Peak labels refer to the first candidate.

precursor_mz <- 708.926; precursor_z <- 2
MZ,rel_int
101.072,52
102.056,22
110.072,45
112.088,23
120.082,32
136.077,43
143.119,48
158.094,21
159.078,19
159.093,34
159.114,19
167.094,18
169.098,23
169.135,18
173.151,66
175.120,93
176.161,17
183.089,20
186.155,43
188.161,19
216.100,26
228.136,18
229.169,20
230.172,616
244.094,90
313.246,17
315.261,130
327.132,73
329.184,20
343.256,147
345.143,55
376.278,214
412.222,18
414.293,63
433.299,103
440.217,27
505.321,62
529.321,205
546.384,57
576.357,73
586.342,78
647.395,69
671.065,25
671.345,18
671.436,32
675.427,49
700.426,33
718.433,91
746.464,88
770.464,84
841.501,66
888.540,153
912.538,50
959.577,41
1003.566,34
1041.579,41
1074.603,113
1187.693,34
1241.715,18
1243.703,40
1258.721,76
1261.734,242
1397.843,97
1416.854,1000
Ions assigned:
Imm-E: 102.06
tag ion: 230.17
int(ADG): 244.09
a1: 315.26
b1: 343.26
y1: 376.28
b2: 414.29
y2: 505.32
b3: 529.32
y3: 576.36
b4: 586.34
y4: 647.40
y5: 718.43
b6: 770.46
b7: 841.50
y7: 888.54
b8: 912.54
y8: 1003.57
b9: 1041.58
y9: 1074.60
p: 1416.85
Candidate sequences: {"[TMT6plex]-IADGLAAAEK[TMT6plex]": "near certain, 99%"}
Modifications: a TMT 6/10/11-plex tag on the N-terminus and a TMT 6/10/11-plex tag on K10 | Elemental formula: C57[13C]8H111N13[15N]2O19 | Theoretical neutral mass: 1415.8390 Da | Share of listed intensity explained: 64% | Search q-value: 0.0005 | Protein: ATP synthase subunit b (atpF, Q0K5M3) | Protein's organism: Cupriavidus necator | Precursor neutral mass: 1415.837 Da | Residues whose order the peaks leave open: none

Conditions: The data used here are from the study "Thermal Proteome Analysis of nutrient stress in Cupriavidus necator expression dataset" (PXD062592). The biological source of the sample is Cupriavidus necator H16. The sample: strain: H16; material: cells. Digested with trypsin. What were the spectra measured on? Q Exactive. These are deconvoluted peaks, so an ion of higher charge, the precursor included, can appear at its 1+ m/z.